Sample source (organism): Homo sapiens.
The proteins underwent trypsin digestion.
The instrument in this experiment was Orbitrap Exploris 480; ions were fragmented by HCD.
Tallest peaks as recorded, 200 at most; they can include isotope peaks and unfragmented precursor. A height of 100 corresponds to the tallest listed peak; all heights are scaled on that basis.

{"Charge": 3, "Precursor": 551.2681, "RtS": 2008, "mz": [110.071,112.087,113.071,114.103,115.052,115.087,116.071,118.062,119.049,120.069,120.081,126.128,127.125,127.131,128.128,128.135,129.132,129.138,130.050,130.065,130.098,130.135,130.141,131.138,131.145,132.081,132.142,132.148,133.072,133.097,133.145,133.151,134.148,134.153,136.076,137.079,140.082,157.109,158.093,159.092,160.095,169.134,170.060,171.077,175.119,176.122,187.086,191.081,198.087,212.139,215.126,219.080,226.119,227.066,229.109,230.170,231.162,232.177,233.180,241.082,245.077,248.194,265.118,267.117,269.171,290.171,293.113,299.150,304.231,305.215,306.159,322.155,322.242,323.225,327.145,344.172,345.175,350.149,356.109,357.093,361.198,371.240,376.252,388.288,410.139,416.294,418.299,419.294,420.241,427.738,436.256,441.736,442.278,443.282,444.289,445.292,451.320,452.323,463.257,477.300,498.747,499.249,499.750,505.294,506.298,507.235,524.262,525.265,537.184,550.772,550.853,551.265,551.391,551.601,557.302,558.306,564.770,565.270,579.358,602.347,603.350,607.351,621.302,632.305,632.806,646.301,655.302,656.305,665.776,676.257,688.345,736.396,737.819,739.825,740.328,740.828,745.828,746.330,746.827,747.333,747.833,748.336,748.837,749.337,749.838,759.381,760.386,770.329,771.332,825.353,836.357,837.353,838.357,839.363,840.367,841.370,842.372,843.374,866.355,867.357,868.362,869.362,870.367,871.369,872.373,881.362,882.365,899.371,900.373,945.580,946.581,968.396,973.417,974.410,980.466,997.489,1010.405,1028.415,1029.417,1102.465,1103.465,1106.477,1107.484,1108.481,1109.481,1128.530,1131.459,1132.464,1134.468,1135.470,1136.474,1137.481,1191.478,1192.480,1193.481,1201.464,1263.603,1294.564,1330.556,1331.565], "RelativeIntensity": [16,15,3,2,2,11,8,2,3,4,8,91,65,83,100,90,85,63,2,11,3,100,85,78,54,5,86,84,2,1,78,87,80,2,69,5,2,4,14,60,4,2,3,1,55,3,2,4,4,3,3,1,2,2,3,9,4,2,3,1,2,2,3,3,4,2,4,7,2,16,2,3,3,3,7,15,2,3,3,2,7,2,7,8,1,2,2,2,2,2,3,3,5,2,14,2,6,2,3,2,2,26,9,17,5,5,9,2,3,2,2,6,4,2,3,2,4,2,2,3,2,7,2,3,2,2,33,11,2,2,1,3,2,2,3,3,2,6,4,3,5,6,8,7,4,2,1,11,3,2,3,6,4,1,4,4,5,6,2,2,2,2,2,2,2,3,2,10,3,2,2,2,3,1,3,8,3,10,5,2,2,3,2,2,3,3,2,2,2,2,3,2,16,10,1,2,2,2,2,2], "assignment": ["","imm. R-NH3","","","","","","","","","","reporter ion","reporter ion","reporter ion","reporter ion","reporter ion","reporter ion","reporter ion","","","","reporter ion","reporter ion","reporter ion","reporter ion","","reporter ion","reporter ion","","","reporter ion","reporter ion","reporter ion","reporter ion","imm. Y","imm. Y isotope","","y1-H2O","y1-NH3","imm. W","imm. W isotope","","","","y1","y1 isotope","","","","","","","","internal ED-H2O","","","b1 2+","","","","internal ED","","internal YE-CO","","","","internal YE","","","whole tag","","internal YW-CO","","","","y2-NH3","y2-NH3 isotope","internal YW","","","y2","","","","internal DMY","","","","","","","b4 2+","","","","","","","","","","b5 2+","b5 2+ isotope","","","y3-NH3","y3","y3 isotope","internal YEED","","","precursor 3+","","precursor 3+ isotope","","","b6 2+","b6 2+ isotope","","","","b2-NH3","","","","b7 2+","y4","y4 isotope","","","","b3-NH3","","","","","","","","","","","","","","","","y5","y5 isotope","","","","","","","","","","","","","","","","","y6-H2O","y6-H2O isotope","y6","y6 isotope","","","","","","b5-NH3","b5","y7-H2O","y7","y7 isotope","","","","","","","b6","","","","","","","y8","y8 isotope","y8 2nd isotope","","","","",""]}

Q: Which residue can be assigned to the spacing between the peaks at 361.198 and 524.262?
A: The step is 163.064; tyrosine (Y) has residue mass 163.063 and matches it.

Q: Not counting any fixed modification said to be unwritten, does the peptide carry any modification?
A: The answer is yes: a TMTpro tag on the N-terminus.

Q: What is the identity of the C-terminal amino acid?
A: It is arginine (R).

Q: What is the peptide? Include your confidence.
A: [TMTpro]-RYEEDMYWR
Confidence in the match: firm

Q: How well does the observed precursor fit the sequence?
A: The error is +2.4 ppm, given a calculated m/z of 551.2668.

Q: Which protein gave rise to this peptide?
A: Zinc finger RNA-binding protein (ZFR, Q96KR1), residues 661 to 669.